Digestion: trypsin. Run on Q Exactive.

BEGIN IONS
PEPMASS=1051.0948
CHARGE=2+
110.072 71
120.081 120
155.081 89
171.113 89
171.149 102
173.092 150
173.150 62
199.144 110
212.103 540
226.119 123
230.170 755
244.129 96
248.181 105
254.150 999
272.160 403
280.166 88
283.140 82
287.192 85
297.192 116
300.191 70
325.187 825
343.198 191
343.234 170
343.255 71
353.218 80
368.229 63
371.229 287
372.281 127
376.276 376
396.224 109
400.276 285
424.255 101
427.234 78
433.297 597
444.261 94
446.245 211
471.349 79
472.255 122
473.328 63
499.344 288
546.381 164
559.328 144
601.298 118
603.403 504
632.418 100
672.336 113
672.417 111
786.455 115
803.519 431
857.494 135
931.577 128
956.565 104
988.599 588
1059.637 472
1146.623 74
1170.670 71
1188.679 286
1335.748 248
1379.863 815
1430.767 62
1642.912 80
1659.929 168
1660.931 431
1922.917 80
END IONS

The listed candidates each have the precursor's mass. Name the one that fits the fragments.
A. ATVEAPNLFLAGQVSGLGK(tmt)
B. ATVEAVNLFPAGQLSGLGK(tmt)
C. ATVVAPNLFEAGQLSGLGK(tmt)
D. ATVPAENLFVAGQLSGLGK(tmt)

C - ATVVAPNLFEAGQLSGLGK(tmt). b and y ions matched in the spectrum: 6 for A, 10 for B, 14 for C and 10 for D.

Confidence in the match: confident, 99%
Explained peaks: F immonium (120.08), b2-H2O (155.08), internal-VA (171.11), internal-VV-CO (171.15), b2 (173.09), internal-VV (199.14), internal-PN (212.10), cleaved tag (230.17), b3-H2O (254.15), b3 (272.16), internal-APN (283.14), internal-TVV (300.19), internal-PNL (325.19), a4 (343.23), b4-H2O (353.22), b4 (371.23), y1 (376.28), internal-APNL (396.22), b5-H2O (424.26), y2 (433.30), internal-PNLF (472.26), y3 (546.38), internal-PNLFE (601.30), y4 (603.40), internal-PNLFEA (672.34), y6 (803.52), y7 (931.58), y8 (988.60), y9 (1059.64), y10-H2O (1170.67), y10 (1188.68), y11 (1335.75), y14-NH3 (1642.91), y14 (1659.93)